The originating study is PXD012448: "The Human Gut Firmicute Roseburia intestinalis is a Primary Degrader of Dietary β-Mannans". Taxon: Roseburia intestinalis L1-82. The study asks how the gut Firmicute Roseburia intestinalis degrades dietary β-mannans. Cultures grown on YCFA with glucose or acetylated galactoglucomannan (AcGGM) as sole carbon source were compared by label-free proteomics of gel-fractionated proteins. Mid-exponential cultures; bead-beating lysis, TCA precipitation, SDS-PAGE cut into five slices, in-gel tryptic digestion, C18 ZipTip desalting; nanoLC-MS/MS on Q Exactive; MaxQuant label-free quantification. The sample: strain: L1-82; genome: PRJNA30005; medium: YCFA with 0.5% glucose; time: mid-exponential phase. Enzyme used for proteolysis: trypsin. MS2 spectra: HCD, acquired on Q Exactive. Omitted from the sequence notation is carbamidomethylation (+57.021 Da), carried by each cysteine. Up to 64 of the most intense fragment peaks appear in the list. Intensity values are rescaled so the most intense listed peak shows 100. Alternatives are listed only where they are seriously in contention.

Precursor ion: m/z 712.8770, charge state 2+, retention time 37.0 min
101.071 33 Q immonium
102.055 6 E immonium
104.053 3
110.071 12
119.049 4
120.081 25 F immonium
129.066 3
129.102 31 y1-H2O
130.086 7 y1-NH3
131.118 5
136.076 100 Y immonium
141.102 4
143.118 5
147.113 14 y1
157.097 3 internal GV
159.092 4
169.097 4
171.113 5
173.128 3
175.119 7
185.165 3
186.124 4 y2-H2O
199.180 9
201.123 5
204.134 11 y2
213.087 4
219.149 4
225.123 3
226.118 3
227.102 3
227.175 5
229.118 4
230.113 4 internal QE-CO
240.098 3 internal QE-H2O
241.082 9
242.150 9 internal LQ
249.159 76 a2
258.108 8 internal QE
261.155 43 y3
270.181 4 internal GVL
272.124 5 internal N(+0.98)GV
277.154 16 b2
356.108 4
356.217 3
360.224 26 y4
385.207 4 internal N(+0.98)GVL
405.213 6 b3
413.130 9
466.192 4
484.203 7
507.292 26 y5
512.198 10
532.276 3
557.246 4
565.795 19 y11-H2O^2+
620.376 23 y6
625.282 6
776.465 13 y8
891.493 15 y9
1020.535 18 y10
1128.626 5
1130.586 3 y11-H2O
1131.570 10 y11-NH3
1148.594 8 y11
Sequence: YLQEN(+0.98)GVLFVGGK, firm
Modifications: deamidation on N5; Molecular formula: C66H101N15O20; Explained intensity: 77%; Backbone bonds with an ion: 10 of 12; Taxon: Roseburia intestinalis; Observed mass: 1423.739 Da; Order taken from the database: Y1-L2, G6-V7